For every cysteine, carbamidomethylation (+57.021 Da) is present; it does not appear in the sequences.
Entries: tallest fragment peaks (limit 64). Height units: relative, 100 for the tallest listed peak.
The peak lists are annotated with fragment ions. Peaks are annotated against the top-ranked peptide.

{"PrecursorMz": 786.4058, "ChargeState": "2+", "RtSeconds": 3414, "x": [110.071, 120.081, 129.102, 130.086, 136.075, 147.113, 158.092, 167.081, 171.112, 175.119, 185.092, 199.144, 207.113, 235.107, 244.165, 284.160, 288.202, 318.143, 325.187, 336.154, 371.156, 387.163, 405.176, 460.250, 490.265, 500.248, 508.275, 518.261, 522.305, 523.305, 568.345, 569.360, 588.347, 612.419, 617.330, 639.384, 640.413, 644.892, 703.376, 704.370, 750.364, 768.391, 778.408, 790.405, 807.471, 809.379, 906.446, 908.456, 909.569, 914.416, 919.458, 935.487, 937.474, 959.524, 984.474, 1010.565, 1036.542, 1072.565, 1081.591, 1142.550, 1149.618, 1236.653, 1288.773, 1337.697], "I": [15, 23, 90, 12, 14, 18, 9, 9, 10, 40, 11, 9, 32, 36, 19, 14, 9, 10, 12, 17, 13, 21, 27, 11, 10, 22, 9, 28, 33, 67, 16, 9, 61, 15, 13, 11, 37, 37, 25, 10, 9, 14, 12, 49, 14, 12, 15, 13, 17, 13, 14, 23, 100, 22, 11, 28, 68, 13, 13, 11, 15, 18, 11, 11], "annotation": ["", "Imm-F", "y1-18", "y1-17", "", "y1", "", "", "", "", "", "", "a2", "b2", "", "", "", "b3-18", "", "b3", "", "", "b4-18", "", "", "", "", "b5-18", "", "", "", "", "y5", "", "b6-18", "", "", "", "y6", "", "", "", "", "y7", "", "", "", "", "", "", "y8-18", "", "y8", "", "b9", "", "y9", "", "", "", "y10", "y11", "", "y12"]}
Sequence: SFTSLVFSN(+0.98)GVERK, probability 0.99
Modifications: deamidation on N9
Calculated monoisotopic mass: 1570.7991 Da
Mass error: -1.3 ppm
Source protein: Titin (Ttn, A2ASS6)
Organism: Mus musculus
Order taken from the database: S1-F2, G10-R13

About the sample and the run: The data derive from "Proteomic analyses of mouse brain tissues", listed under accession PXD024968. Organism: Mus musculus. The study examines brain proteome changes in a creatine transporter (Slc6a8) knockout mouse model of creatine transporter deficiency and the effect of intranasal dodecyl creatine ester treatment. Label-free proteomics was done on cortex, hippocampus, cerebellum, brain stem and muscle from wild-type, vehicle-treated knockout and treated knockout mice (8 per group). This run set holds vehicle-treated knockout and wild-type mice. Protease for the digest: trypsin. Instrument: Q Exactive HF (fragmentation by HCD).